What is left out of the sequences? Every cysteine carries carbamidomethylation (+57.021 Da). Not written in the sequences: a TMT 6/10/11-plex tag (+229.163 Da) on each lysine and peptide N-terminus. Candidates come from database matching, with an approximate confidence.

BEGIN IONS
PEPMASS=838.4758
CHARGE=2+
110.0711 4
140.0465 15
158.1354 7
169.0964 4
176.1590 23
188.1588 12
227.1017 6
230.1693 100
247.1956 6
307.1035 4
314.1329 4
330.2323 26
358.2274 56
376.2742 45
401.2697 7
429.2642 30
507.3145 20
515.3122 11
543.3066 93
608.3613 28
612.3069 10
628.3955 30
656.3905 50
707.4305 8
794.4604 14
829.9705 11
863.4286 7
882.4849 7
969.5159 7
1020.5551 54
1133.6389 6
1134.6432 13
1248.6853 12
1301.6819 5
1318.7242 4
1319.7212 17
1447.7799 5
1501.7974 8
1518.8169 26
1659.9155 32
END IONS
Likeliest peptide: QANLPESVTMK (prob. 99%)
Elemental formula: C67[13C]8H128N16[15N]2O22S
Theoretical neutral mass: 1674.9380 Da
Error: -0.6 ppm
Matched intensity: 74%
Bond coverage: 9 of 10
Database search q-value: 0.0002
From protein: GST C-terminal domain-containing protein (NEMVEDRAFT_v1g247826, A7SWL2)
Residues: 235-245
Organism: Nematostella vectensis
Residues whose order the peaks leave open: P5-E6
Explained peaks: y1 = 376.2742 | y2 = 507.3145 | y3 = 608.3613 | y4 = 707.4305 | y5 = 794.4604 | y7 = 1020.5551 | y8 = 1133.6389 | y10 = 1318.7242 | b1 = 358.2274 | b2 = 429.2642 | b3 = 543.3066 | b4 = 656.3905 | b6 = 882.4849 | b7 = 969.5159 | y10-NH3 = 1301.6819 | a1 = 330.2323 | a2 = 401.2697 | a3 = 515.3122 | a4 = 628.3955 | int PE = 227.1017 | int PES = 314.1329 | cleaved tag = 230.1693

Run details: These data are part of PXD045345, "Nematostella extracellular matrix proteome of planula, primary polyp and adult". The sample analysed here came from Nematostella vectensis. Digestion: trypsin. Tandem mass spectra were obtained on Q Exactive.